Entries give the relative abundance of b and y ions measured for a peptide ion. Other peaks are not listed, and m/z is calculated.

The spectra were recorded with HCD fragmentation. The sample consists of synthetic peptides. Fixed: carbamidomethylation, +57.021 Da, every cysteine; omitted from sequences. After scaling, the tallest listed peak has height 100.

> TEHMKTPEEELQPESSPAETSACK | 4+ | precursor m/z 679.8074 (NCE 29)
• 147.1128=14 y1
• 307.1435=12 y2
• 368.1565=13 b3
• 378.1806=5 y3
• 432.2000=79 y8(2+)
• 465.2126=13 y4
• 475.7160=11 y9(2+)
• 499.1969=10 b4
• 542.2424=4 b9(2+)
• 566.2603=22 y5
• 606.7637=28 b10(2+)
• 627.2919=4 b5
• 632.2797=18 y12(2+)
• 663.3057=52 b11(2+)
• 674.6422=10 b18(3+)
• 695.3029=26 y6
• 696.3090=11 y13(2+)
• 727.3350=100 b12(2+)
• 728.3396=35 b6
• 766.3400=29 y7
• 840.3827=8 b14(2+)
• 863.3928=73 y8
• 927.4147=11 b16(2+)
• 950.4247=13 y9
• 954.4349=8 b8
• 1037.4568=30 y10
• 1212.5201=5 b10
• 1325.6042=9 b11
• 1453.6627=16 b12

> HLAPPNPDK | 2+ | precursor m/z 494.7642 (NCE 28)
• 147.1128=11 y1
• 251.1503=76 b2
• 258.6501=2 b5(2+)
• 262.1397=3 y2
• 322.1874=22 b3
• 334.1741=3 y6(2+)
• 359.1925=27 y3
• 419.2401=3 b4
• 473.2354=2 y4
• 570.2882=8 y5
• 630.3358=21 b6
• 667.3409=62 y6
• 738.3781=100 y7
• 842.4155=7 b8
• 851.4622=29 y8

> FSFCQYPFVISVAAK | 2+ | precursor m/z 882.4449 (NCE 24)
• 147.1128=2 y1
• 218.1499=3 y2
• 235.1077=3 b2
• 289.1870=9 y3
• 382.1761=2 b3
• 388.2554=2 y4
• 475.2875=14 y5
• 542.2068=7 b4
• 588.3715=8 y6
• 670.2654=9 b5
• 687.4399=3 y7
• 691.8605=14 y12(2+)
• 765.3947=14 y13(2+)
• 808.9107=2 y14(2+)
• 833.3287=16 b6
• 834.5084=2 y8
• 931.5612=100 y9
• 1094.6245=39 y10
• 1176.5183=3 b9
• 1222.6830=20 y11
• 1289.6023=3 b10
• 1382.7137=7 y12
• 1529.7821=1 y13

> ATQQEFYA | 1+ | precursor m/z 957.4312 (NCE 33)
• 173.0921=35 b2
• 253.1183=39 y2
• 301.1506=47 b3
• 400.1867=12 y3
• 429.2092=84 b4
• 558.2518=100 b5
• 705.3203=24 b6

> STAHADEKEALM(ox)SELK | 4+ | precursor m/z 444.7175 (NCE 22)
• 147.1128=6 y1
• 189.0870=15 b2
• 260.1969=17 y2
• 312.1571=5 y5(2+)
• 385.1877=3 b11(3+)
• 389.2395=1 y3
• 397.1830=1 b4
• 434.1995=7 b12(3+)
• 476.2715=33 y4
• 485.2173=2 b9(2+)
• 506.2486=12 y13(3+)
• 520.7358=6 b10(2+)
• 529.9276=100 y14(3+)
• 563.6102=49 y15(3+)
• 577.2778=28 b11(2+)
• 583.2471=7 b6
• 597.3077=6 y10(2+)
• 623.3069=14 y5
• 650.7955=4 b12(2+)
• 654.8212=4 y11(2+)
• 690.3398=11 y12(2+)
• 694.3115=3 b13(2+)
• 736.3909=1 y6
• 807.4280=2 y7

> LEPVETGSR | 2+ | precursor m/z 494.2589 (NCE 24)
• 243.1339=15 b2
• 373.1956=100 y7(2+)
• 420.2201=2 y4
• 549.2627=8 y5
• 648.3311=3 y6
• 745.3839=36 y7

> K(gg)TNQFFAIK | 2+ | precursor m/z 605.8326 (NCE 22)
• 147.1128=66 y1
• 260.1969=26 y2
• 331.2340=38 y3
• 344.1928=36 b2
• 440.7192=3 b6(2+)
• 458.2358=11 b3
• 476.2378=11 b7(2+)
• 478.3024=27 y4
• 532.7798=6 b8(2+)
• 586.2944=13 b4
• 625.3708=26 y5
• 733.3628=22 b5
• 753.4294=14 y6
• 867.4723=100 y7
• 880.4312=28 b6
• 951.4683=50 b7
• 968.5200=36 y8
• 1064.5524=76 b8

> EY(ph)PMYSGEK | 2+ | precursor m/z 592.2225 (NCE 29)
• 147.1128=8 y1
• 276.1554=2 y2
• 333.1768=13 y3
• 373.0795=17 b2
• 406.1864=37 y7(2+)
• 420.2089=46 y4
• 527.7012=2 y8(2+)
• 583.2722=39 y5
• 714.3127=18 y6
• 811.3655=100 y7
• 1054.3951=2 y8

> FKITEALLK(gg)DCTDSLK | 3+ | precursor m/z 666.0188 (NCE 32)
• 147.1128=22 y1
• 260.1969=8 y2
• 276.1707=32 b2
• 310.1761=3 b5(2+)
• 347.2289=18 y3
• 389.2547=20 b3
• 462.2558=12 y4
• 490.3024=5 b4
• 540.7531=20 y8(2+)
• 563.3035=16 y5
• 597.2952=25 y9(2+)
• 619.3450=8 b5
• 653.8372=4 y10(2+)
• 689.3558=6 y11(2+)
• 690.3821=27 b6
• 723.3342=36 y6
• 803.4662=41 b7
• 838.3611=100 y7
• 860.9429=10 y14(2+)
• 916.5502=18 b8
• 924.9904=6 y15(2+)
• 1080.4990=70 y8
• 1193.5830=34 y9
• 1306.6671=10 y10
• 1377.7042=6 y11

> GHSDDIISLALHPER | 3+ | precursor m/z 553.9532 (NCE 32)
• 175.1190=17 y1
• 195.0876=74 b2
• 269.6403=28 y4(2+)
• 282.1197=10 b3
• 304.1616=2 y2
• 326.1823=8 y5(2+)
• 361.7008=12 y6(2+)
• 369.6745=3 b7(2+)
• 397.1466=2 b4
• 401.2143=100 y3
• 413.1905=6 b8(2+)
• 418.2429=8 y7(2+)
• 461.7589=14 y8(2+)
• 469.7325=2 b9(2+)
• 505.2511=3 b10(2+)
• 512.1736=16 b5
• 518.3009=8 y9(2+)
• 538.2732=78 y4
• 574.8430=4 y10(2+)
• 625.2576=45 b6
• 630.3226=1 b12(2+)
• 632.3564=4 y11(2+)
• 651.3573=49 y5
• 689.8699=6 y12(2+)
• 722.3944=62 y6
• 733.3859=21 y13(2+)
• 738.3417=14 b7
• 825.3737=20 b8
• 835.4785=20 y7
• 922.5105=64 y8
• 938.4578=6 b9
• 1009.4949=16 b10
• 1035.5946=19 y9
• 1122.5790=6 b11

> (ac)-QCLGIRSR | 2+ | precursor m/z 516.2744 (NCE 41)
• 175.1190=74 y1
• 262.1510=49 y2
• 266.1717=5 y4(2+)
• 294.6824=17 y5(2+)
• 331.1071=100 b2
• 351.2245=29 y6(2+)
• 418.2521=8 y3
• 431.2398=50 y7(2+)
• 444.1911=9 b3
• 501.2126=12 b4
• 531.3362=4 y4
• 588.3576=43 y5
• 701.4417=18 y6
• 770.3978=12 b6
• 857.4298=8 b7
• 861.4724=21 y7

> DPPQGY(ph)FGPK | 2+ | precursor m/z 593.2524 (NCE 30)
• 147.1128=3 y1
• 213.0870=26 b2
• 244.1656=6 y2
• 301.1870=4 y3
• 310.1397=6 b3
• 438.1983=4 b4
• 438.6862=2 y7(2+)
• 448.2554=7 y4
• 487.2126=77 y8(2+)
• 535.7390=60 y9(2+)
• 691.2851=4 y5
• 748.3066=35 y6
• 876.3652=6 y7
• 942.3394=1 b8
• 973.4179=100 y8